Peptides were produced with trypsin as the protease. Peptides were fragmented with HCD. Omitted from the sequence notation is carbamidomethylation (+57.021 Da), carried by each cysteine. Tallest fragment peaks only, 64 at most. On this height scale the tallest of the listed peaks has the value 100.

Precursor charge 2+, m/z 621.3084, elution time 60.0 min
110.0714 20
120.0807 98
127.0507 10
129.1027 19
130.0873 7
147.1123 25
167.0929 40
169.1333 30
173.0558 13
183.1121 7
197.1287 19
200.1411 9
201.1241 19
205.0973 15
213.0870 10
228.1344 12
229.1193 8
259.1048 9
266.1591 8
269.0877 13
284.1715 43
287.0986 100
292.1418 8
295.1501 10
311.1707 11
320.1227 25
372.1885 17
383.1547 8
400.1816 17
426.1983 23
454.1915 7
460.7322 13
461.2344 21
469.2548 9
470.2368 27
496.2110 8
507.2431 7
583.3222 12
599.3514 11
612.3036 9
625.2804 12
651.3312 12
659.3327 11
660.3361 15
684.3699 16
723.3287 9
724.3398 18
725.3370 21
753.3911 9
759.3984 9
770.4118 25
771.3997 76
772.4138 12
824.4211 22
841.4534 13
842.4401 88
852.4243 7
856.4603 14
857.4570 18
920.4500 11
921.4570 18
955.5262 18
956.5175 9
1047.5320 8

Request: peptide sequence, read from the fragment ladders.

In neutral form, the 2+ precursor at m/z 621.3084 has a mass of 1240.602 Da.

Reading from the C-terminal end, the y series starts at water plus a proton (19.018):
y1 147.1123: +128.0945 = K
y2 284.1715: +137.0592 = H
y(n) 470.2368: +186.0653 = a gap that fits W, or A + D, or E + G (order open)
y(n) 583.3222: +113.0854 = L/I
y(n) 684.3699: +101.0477 = T
y(n) 771.3997: +87.0298 = S
y(n) 842.4401: +71.0404 = A
y(n) 955.5262: +113.0861 = L/I
Between the last y ion and the whole peptide (MH+): 286.08 = unidentified residues

The b-ion series, read from the N-terminus, with a start of 1.007 (one proton):
b2 173.0558: +172.0485 = a gap that fits D + G (order open)
b3 287.0986: +114.0428 = N
b4 400.1816: +113.0830 = L/I

So far the sequence reads (172.0485 Da)NLASTL(186.0653 Da)HK, with masses in place of the unread parts. L is written for L/I.

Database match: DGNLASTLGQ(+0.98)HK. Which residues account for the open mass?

Gap 172.0485 -> DG (172.048)
Gap 186.0653 -> GQ(+0.98) (186.064)
Its calculated mass is 1240.605 Da, and the precursor gives 1240.602.

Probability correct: 0.98
Marked peaks: b3 287.0986, y8 842.4401, y7 771.3997, y2 284.1715, y4 470.2368, y1 147.1123, y8-H2O 824.4211, H immonium 110.0714, y1-H2O 129.1027, y9 955.5262, b4 400.1816, a4 372.1885, y6 684.3699, b2 173.0558, b3-H2O 269.0877, int. NL 228.1344, y5 583.3222, y9-H2O++ 469.2548, a3 259.1048, precursor-H2O++ 612.3036, y7-H2O 753.3911, int. NL-CO 200.1411, b4-NH3 383.1547, y2-H2O 266.1591, b5-NH3 454.1915, y1-NH3 130.0873